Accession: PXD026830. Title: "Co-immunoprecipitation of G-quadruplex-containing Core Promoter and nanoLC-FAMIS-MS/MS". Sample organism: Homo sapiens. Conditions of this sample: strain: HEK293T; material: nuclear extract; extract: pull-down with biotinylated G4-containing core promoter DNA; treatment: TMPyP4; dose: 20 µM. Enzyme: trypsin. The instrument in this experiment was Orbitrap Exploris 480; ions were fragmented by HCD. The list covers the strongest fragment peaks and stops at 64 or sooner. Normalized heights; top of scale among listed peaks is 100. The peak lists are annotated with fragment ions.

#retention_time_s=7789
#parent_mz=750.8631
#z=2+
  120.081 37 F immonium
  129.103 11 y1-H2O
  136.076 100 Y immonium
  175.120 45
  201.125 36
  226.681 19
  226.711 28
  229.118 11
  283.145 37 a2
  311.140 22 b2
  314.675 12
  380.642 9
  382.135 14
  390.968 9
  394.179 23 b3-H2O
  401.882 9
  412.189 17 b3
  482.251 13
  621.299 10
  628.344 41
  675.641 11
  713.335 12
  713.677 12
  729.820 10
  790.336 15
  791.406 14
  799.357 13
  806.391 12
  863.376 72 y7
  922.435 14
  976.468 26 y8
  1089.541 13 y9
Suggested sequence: FYTLIPHDFGM[Dioxidation]K
Estimated confidence: 30%
Competing matches: n/a